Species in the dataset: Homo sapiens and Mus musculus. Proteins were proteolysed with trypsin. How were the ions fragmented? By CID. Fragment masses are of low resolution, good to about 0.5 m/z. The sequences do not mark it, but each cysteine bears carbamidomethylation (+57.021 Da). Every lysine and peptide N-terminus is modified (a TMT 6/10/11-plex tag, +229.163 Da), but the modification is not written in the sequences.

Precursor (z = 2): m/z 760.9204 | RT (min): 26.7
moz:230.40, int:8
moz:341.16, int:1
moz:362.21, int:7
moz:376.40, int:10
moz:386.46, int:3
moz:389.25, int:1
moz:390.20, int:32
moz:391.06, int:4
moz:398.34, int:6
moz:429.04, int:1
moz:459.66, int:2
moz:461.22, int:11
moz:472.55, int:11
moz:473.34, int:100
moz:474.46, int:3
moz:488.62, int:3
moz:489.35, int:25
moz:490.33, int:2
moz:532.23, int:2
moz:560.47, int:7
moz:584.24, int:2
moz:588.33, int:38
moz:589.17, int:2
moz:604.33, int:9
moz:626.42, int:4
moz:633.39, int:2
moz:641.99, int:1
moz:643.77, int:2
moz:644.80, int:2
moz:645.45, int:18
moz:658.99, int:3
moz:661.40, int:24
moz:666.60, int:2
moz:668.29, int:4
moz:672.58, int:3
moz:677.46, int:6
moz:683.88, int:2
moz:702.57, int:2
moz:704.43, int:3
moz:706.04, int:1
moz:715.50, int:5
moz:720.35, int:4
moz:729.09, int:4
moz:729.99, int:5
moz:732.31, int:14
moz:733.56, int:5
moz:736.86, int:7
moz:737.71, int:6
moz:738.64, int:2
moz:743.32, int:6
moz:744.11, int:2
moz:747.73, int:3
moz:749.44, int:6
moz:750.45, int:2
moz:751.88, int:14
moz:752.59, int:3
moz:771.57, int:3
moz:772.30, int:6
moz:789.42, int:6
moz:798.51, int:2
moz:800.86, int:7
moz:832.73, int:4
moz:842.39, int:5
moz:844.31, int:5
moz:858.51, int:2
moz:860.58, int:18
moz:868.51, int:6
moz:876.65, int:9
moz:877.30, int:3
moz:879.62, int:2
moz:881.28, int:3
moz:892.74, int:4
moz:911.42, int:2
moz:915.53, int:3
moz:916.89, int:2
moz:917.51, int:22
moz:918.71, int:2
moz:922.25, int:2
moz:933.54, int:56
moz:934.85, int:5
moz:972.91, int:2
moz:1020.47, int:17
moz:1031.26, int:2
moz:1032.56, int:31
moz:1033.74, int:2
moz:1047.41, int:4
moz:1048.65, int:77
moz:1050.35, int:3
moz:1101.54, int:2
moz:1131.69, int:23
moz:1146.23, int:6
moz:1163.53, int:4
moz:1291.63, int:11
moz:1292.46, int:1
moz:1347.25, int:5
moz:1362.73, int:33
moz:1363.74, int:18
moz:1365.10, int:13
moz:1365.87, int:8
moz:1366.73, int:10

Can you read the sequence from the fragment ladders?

The neutral mass calculated from the precursor m/z 760.9204 and charge 2+ is 1519.826 Da.

Reading the y ions from the C-terminus, with water plus a proton (19.018) as the start:
y1 376.40: +357.38 = K(+229.16)
y2 473.34: +96.94 = P
y3 604.33: +130.99 = M
y4 661.40: +57.07 = G
y5 789.42: +128.02 = Q
y6 876.65: +87.23 = S
y7 933.54: +56.89 = G
y8 1032.56: +99.02 = V
y9 1131.69: +99.13 = V
Last y -> MH+ (whole peptide): 389.14 = C(+57.02) with the terminal +229.16

b ions, from the N-terminus, starting at a proton (1.007):
b1 390.20: +389.19 = C(+57.02) with the terminal +229.16
b2 489.35: +99.15 = V
b3 588.33: +98.98 = V
b4 645.45: +57.12 = G
b5 732.31: +86.86 = S
b6 860.58: +128.27 = Q
b7 917.51: +56.93 = G
b8 1048.65: +131.14 = M
Last b -> MH+ - H2O (whole peptide): 454.17 = perhaps K(+229.16) + P (order unknown)

The peptide CVVGSQGMPK is the match, with a theoretical mass of 1519.826 Da.

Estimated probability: 0.99
Peaks accounted for: a1 362.21 | y1 376.40 | b1 390.20 | b1 iso1 391.06 | a2 461.22 | y2 473.34 | y2 iso1 474.46 | b2 489.35 | b2 iso1 490.33 | a3 560.47 | b3 588.33 | b3 iso1 589.17 | y3 604.33 | b4 645.45 | y4 661.40 | a5 704.43 | b5 732.31 | precursor-H2O++ 751.88 | y5 789.42 | b6-H2O 842.39 | y6-H2O 858.51 | b6 860.58 | y6 876.65 | y7-H2O 915.53 | b7 917.51 | y7 933.54 | a8 1020.47 | y8 1032.56 | y8 iso1 1033.74 | b8 1048.65 | y9 1131.69